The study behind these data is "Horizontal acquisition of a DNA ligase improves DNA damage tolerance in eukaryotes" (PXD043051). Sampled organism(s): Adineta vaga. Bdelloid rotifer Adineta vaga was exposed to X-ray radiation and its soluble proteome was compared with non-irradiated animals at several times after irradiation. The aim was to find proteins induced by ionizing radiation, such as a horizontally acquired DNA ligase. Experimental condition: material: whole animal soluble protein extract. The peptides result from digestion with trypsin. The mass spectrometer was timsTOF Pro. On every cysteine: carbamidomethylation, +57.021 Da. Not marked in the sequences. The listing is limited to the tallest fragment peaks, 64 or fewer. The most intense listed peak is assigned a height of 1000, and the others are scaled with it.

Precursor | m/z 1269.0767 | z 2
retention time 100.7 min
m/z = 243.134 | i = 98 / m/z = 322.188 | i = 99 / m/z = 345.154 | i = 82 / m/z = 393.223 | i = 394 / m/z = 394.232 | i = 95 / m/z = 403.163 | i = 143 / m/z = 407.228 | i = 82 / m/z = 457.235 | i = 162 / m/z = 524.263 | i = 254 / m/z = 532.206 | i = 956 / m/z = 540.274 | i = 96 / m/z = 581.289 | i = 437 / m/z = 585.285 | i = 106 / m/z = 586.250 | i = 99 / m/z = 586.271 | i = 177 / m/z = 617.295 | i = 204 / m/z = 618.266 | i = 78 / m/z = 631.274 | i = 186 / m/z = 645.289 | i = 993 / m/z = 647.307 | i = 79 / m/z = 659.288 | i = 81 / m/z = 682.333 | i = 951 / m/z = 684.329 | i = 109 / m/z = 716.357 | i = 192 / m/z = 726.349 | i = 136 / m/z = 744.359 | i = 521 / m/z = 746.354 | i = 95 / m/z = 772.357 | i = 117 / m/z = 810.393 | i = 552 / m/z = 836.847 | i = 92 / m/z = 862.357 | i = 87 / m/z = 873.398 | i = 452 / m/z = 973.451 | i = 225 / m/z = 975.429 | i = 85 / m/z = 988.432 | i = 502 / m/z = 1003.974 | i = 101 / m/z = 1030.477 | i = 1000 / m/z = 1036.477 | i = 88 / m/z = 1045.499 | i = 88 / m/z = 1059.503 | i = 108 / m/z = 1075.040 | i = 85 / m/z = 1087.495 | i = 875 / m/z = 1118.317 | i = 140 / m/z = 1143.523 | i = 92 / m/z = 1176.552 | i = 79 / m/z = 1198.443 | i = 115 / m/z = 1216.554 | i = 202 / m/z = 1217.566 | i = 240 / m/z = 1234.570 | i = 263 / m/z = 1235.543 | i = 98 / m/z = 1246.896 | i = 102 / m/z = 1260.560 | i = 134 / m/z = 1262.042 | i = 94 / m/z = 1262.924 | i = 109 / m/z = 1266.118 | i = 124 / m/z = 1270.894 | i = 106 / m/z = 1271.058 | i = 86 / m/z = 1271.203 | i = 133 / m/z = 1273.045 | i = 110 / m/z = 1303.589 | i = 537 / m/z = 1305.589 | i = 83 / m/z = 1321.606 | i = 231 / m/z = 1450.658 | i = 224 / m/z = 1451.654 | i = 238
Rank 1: TDWEIVEDVFSWGYQTGMAFR (99%)
Modifications: none
Theoretical neutral mass: 2536.1369 Da
Explained intensity: 75%
Bond coverage: 17 of 20
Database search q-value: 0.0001
Order taken from the database: T1-W3, F20-R21
Peak labels: 243.134 internal EI, 322.188 y2, 393.223 y3, 403.163 b3, 524.263 y4, 532.206 b4, 581.289 y5, 617.295 a5, 645.289 b5, 682.333 y6, 716.357 a6, 726.349 b6-H2O, 744.359 b6, 810.393 y7, 873.398 b7, 973.451 y8, 988.432 b8, 1030.477 y9, 1059.503 y18-NH3²⁺, 1087.495 b9, 1216.554 y10, 1217.566 y10 13C, 1234.570 b10, 1260.560 p-NH3²⁺, 1303.589 y11, 1321.606 b11, 1450.658 y12, 1451.654 y12 13C